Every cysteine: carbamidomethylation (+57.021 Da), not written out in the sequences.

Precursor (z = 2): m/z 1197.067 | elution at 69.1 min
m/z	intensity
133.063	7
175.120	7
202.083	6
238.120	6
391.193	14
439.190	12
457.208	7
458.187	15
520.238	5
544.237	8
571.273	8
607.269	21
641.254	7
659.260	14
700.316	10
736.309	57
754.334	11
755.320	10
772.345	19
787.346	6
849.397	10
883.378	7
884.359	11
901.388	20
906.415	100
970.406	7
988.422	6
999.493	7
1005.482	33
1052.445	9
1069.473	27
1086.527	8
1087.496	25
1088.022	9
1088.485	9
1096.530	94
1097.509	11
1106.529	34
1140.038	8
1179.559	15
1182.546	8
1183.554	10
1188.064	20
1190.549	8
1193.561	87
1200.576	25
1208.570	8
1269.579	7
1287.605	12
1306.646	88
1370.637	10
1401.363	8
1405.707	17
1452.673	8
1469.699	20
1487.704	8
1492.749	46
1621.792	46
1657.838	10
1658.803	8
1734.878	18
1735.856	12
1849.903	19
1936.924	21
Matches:
- NSPSASDIESVLSTVGIESESER: 99%
Cleavages seen: 19 of 22
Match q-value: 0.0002
From protein: Large ribosomal subunit protein P2C (rpp203, O14317)
Residues: 16-38
Taxon: Schizosaccharomyces pombe
Neutral mass: 2392.119 Da
Fragment ions:
175.120	y1
202.083	b2
391.193	y3
439.190	b5-H2O
457.208	b5
458.187	internal PSASD
520.238	y4
544.237	b6
571.273	internal PSASDI
607.269	y5
641.254	b7-H2O
659.260	b7
736.309	y6
754.334	b8-H2O
755.320	b8-NH3
772.345	b8
849.397	y7
883.378	b9-H2O
884.359	b9-NH3
901.388	b9
906.415	y8
970.406	b10-H2O
988.422	b10
1005.482	y9
1069.473	b11-H2O
1087.496	b11
1088.022	y21-NH3²⁺
1096.530	y21²⁺
1106.529	y10
1140.038	y22²⁺
1182.546	b12-H2O
1183.554	b12-NH3
1188.064	precursor-H2O²⁺
1193.561	y11
1200.576	b12
1269.579	b13-H2O
1287.605	b13
1306.646	y12
1370.637	b14-H2O
1405.707	y13
1469.699	b15-H2O
1487.704	b15
1492.749	y14
1621.792	y15
1657.838	b17
1734.878	y16
1849.903	y17
1936.924	y18

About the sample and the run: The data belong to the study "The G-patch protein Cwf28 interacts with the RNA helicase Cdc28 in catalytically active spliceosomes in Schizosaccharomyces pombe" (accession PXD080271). The specimen is from Schizosaccharomyces pombe. Recorded for this sample: strain: h- cwf28-TAP::KanMX4; genotype: Cwf28 C-terminally TAP-tagged; material: tandem affinity purification eluate from cells; treatment: bait: Cwf28-TAP; medium: YE + 5S, 32 °C; extract: tandem affinity purification, tryptic digest. Proteins were subjected to digestion with trypsin. Setup: LTQ Orbitrap Elite, HCD.